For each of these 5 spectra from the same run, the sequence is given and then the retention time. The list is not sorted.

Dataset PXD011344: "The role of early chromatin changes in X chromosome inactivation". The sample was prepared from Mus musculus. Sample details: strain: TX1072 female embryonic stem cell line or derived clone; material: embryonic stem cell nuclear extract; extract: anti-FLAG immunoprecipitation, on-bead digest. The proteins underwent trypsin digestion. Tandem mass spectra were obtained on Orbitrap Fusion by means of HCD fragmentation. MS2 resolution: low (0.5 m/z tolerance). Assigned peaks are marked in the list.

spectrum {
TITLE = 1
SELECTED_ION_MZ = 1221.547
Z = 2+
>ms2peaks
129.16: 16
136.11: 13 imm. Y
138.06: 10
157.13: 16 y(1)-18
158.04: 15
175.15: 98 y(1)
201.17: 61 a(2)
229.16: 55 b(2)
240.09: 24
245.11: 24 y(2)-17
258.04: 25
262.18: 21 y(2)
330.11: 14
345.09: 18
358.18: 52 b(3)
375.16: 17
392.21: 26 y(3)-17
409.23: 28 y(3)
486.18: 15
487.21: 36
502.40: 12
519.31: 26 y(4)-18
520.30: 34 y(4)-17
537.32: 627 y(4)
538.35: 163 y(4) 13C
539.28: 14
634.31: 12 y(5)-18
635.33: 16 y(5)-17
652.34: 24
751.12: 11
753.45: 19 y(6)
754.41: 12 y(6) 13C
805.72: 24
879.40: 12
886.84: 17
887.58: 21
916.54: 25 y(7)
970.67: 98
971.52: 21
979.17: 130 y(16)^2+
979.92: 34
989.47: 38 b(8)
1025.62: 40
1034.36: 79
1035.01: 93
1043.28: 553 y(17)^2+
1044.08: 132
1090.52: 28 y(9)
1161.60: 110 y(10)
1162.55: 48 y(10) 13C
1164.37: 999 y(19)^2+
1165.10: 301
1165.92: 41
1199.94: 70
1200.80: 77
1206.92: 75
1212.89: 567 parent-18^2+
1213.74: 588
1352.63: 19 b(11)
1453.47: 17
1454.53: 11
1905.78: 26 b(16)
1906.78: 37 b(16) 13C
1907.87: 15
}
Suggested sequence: DLEQPSYRYEASSYTDQFSR (99%)
tR = 50.6 min

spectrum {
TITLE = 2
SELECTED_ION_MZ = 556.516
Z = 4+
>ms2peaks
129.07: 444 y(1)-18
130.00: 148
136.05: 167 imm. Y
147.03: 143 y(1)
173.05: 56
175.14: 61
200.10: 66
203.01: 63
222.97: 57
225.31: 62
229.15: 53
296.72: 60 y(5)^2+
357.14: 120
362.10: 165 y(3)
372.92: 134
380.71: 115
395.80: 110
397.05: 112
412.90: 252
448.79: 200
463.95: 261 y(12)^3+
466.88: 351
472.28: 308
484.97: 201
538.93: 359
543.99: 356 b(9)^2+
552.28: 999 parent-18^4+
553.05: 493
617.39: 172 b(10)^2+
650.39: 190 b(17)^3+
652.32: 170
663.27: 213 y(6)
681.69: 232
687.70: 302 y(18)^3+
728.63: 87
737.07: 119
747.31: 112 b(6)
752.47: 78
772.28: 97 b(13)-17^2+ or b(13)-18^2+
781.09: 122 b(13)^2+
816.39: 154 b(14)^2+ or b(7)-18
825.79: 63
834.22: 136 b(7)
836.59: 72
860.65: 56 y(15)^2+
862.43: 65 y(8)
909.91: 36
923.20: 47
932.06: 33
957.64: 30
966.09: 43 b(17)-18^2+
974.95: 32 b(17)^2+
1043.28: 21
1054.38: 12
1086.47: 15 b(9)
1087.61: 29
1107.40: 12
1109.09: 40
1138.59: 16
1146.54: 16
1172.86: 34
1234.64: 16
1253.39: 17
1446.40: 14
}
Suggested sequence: YPRSENSHDFKAQATESQK (99%)
tR = 7.7 min

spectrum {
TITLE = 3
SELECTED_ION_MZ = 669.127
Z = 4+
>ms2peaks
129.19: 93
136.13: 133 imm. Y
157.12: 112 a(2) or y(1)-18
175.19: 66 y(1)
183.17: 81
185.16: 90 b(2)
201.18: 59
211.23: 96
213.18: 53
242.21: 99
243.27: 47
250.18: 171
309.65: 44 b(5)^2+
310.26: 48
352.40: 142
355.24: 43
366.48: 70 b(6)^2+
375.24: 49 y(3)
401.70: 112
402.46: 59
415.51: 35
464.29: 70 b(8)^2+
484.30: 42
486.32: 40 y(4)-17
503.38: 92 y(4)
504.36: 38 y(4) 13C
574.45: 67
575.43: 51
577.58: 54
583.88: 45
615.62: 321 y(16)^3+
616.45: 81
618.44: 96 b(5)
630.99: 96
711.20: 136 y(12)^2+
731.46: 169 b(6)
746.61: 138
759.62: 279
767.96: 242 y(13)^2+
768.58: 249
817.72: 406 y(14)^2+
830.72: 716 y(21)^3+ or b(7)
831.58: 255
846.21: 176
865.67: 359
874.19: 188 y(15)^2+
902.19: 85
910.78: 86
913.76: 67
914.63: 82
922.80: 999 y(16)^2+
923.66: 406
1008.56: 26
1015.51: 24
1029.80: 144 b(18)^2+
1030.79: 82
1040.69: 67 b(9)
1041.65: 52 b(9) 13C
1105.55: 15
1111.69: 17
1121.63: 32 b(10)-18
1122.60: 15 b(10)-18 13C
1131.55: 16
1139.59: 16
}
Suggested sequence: ALYNRLVPLVNGVREFSEIQLSR (99%)
tR = 81.5 min

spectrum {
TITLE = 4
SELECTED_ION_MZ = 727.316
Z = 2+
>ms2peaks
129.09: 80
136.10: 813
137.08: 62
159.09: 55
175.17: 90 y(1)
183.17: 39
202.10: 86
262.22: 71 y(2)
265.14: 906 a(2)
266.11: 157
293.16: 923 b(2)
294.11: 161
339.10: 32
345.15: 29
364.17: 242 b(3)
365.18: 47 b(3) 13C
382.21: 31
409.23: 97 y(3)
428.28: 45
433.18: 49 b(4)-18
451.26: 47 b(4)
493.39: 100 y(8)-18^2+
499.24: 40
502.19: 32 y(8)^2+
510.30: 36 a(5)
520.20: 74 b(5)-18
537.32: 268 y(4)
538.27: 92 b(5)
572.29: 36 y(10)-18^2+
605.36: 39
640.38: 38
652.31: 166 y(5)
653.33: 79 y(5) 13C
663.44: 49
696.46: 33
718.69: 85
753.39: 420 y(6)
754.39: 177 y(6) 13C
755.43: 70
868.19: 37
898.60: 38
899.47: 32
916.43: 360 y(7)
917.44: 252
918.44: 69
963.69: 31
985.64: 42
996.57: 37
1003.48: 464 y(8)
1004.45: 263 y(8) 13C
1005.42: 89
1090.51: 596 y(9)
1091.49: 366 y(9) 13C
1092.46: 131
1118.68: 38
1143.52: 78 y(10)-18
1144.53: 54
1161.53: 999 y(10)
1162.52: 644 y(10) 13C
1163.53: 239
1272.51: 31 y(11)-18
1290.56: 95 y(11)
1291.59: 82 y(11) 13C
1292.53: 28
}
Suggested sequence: YEASSYTDQFSR (99%)
tR = 30.3 min

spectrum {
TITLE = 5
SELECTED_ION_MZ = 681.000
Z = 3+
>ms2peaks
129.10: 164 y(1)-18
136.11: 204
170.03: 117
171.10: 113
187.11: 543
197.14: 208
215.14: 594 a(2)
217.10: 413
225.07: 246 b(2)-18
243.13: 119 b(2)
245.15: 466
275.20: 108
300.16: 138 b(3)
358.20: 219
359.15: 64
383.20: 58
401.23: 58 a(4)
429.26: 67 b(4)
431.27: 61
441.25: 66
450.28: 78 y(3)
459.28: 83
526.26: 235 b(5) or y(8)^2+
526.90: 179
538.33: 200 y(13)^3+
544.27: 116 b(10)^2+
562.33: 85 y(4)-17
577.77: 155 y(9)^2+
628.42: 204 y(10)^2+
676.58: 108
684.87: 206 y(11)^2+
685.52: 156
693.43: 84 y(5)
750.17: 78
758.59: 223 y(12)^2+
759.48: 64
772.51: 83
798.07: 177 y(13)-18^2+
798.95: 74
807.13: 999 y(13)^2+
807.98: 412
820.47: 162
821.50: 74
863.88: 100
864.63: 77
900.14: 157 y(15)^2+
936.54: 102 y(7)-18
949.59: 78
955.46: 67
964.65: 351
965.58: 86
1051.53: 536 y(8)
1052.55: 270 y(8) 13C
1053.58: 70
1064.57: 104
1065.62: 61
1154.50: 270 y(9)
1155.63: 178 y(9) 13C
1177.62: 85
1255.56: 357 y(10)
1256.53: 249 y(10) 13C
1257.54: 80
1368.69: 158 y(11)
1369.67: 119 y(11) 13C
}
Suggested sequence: ELGEPFLTCPNFNEFRK (99%)
tR = 75.8 min